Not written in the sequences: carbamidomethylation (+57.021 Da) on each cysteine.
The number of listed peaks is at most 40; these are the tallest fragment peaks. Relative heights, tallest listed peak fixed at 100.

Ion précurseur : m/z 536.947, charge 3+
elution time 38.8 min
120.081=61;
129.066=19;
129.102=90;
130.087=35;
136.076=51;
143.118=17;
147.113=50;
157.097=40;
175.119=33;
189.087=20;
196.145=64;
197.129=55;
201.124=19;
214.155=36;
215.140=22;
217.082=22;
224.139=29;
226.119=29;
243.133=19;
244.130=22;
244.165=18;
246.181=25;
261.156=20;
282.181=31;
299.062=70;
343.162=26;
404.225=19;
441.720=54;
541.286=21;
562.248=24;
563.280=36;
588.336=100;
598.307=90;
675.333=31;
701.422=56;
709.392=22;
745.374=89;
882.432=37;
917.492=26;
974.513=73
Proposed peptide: QLLESGVHFGHQTR (secure, 99%)
PTMs: none; Calculated mass: 1607.8168 Da; Bonds covered: 7 of 13; Neutral mass: 1607.819 Da
Annotation: 598.31 = y5, 745.37 = y6, 120.08 = imm. F, 441.72 = y7(2+), 882.43 = y7, 563.28 = y10(2+), 214.16 = a2, 175.12 = y1, 675.33 = y12-H2O(2+), 226.12 = internal SGV-H2O, 224.14 = b2-H2O, 709.39 = b7-H2O, 244.13 = internal SGV, 541.29 = y4, 404.23 = y3

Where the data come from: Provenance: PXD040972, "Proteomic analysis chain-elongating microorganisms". A chain-elongating enrichment culture dominated by Clostridium kluyveri was grown in batch bioreactors with ethanol as the only substrate (or with added acetate or butyrate) to test whether the catabolic stoichiometry shifts, for example to direct ethanol-to-hexanoate conversion. Whole-cell shotgun proteomics compared biomass from the inoculum with samples taken at the start of later metabolic phases of the ethanol-only batch, each injected in technical replicate. Conditions of this sample: organism: Clostridium kluyveri-dominated enrichment culture; material: cell pellet; medium: mineral medium. Digestion enzyme: trypsin. Precursors were fragmented using HCD; instrument: Q Exactive.